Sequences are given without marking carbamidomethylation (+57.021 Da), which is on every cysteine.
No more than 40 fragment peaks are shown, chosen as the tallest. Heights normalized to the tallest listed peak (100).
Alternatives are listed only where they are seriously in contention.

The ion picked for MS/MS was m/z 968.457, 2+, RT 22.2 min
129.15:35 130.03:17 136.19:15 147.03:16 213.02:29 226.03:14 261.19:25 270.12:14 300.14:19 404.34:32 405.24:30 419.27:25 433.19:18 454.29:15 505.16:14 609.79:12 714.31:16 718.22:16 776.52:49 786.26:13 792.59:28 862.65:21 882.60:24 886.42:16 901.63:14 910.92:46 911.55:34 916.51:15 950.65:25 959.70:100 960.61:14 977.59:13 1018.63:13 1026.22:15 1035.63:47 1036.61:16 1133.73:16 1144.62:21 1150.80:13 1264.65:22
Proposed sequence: DGPDSSINDSRPLYSANK (prob. 0.99)
Elemental formula: C80H126N24O32
Calculated monoisotopic mass: 1934.8970 Da
From protein: Membrane protein insertase YidC (yidC, P57131)
Observed mass: 1934.899 Da
Ion assignments: y1-H2O at 129.15, imm(Y) at 136.19, y1 at 147.03, y2 at 261.19, b3 at 270.12, y4 at 419.27, b5-H2O at 454.29, y14++ at 776.52, b8 at 786.26, y7 at 792.59, y16++ at 882.60, y17++ at 910.92, p-H2O++ at 959.70, y9-NH3 at 1018.63, y9 at 1035.63, y9 isotope at 1036.61, b11 at 1144.62, y10 at 1150.80, y11 at 1264.65

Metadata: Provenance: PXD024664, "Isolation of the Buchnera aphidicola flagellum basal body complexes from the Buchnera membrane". Material from Buchnera aphidicola str. APS (Acyrthosiphon pisum) was analysed. The digest was prepared with trypsin. Spectra were acquired on Orbitrap Fusion. Expect fragment mass errors of up to 0.5 m/z.